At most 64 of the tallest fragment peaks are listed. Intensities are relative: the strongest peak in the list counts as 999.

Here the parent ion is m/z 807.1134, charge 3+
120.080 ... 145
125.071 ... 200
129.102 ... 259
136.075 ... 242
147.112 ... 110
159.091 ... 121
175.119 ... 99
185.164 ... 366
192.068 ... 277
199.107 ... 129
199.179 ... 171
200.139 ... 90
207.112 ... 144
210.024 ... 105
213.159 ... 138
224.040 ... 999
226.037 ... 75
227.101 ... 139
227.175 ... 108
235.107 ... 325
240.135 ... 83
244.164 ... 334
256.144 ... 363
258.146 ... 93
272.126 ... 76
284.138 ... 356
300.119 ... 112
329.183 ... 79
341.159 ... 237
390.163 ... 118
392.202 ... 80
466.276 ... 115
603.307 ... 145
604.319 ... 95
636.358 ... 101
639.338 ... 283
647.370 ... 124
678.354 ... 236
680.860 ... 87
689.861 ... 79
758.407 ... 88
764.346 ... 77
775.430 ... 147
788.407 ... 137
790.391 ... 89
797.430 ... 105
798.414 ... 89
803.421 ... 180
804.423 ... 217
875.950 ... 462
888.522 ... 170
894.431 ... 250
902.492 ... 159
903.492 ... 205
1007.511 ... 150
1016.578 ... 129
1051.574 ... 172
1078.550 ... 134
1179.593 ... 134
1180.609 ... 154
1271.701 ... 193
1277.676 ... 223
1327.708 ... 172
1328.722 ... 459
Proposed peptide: LVGSLAKPPTYLTALSEPDKYR
Estimated confidence: 0.90
Elemental formula: C111H179N27O33
Calculated monoisotopic mass: 2418.3159 Da
Precursor mass error: +1.0 ppm
Matched intensity: 20%
Backbone bonds with an ion: 9 of 21
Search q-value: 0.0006
Observed mass: 2418.318 Da
Interpreted peaks: {"175.119": "y1", "466.276": "y3", "678.354": "y5", "894.431": "y7", "1007.511": "y8", "1078.550": "y9", "1179.593": "y10", "875.950": "y15++", "213.159": "b2", "185.164": "a2", "136.075": "Y immonium"}

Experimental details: Proteins were subjected to digestion with trypsin. Mass spectrometer used: Q Exactive HF.